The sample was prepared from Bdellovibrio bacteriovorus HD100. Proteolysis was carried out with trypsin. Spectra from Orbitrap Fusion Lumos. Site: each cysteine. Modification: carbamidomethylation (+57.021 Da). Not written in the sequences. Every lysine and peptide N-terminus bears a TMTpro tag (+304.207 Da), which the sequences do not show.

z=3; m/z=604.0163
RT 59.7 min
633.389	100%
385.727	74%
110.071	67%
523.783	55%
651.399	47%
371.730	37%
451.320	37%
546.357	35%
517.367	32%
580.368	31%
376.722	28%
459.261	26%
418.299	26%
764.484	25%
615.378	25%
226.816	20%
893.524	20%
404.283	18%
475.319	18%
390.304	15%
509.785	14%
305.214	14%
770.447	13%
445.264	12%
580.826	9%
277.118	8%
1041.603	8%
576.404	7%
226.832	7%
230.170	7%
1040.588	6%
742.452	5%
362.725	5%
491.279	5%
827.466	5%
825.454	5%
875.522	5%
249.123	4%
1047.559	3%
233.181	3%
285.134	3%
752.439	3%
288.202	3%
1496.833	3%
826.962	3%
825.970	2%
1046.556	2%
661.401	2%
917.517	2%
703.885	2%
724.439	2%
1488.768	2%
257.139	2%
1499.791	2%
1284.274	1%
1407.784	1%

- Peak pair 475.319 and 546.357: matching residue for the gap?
  The match is alanine (A): gap 71.038, residue mass 71.037.

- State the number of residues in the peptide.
  11 residues.

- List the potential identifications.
  1. VAASHFELAEK - very strong, 99%

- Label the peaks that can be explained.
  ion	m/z
immonium H	110.071
internal FE-CO	249.123
internal HF-CO	257.139
internal FE	277.118
internal HF	285.134
whole tag	305.214
b(5)-H2O^2	376.722
b(5)^2	385.727
b(1)	404.283
y(1)	451.320
b(6)^2	459.261
b(2)	475.319
b(7)^2	523.783
b(3)	546.357
y(2)	580.368
b(4)-H2O	615.378
b(4)	633.389
y(3)	651.399
y(10)^2	703.885
a(5)	742.452
b(5)-H2O	752.439
y(4)	764.484
b(5)	770.447
y(5)-H2O	875.522
y(5)	893.524
b(6)	917.517
y(6)	1040.588
b(7)	1046.556

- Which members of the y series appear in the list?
  y1, y2, y3, y4, y5, y6 and y10.